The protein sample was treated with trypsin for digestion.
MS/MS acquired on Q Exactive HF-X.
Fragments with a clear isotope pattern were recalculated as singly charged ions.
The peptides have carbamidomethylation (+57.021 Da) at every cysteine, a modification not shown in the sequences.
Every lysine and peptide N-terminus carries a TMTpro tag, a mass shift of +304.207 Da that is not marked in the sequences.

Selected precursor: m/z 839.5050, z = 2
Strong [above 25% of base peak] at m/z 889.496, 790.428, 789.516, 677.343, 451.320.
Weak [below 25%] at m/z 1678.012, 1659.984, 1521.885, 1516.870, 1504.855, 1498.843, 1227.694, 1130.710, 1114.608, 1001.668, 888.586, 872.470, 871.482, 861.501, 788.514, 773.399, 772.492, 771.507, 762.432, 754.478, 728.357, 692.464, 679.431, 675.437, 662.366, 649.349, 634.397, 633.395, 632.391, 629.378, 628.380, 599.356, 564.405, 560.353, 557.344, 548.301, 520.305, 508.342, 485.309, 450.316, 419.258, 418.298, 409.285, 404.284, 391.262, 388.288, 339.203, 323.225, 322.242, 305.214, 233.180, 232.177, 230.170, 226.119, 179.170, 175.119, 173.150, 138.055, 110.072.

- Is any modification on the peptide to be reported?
  No, none.

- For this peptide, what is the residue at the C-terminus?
  Lysine (K)

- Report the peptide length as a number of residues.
  A total of 9 residues.

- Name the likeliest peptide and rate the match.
  1. NEEIVPQIK: 99%

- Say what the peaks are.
  451.32,y1
564.41,y2
692.46,y3
789.52,y4
888.59,y5
1001.67,y6
1130.71,y7
419.26,b1
548.30,b2
677.34,b3
790.43,b4
889.50,b5
1114.61,b7
1227.69,b8
675.44,y3-NH3
771.51,y4-H2O
772.49,y4-NH3
557.34,y7-NH3++
773.40,b4-NH3
871.48,b5-H2O
872.47,b5-NH3
391.26,a1
520.31,a2
649.35,a3
762.43,a4
861.50,a5
1678.01,parent
226.12,int PQ
339.20,int PQI
305.21,tag ion

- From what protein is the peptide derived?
  Phosphoglycerate mutase 2 (PGAM2, P15259), residues 168 to 176 (other genes whose proteins hold it: 2).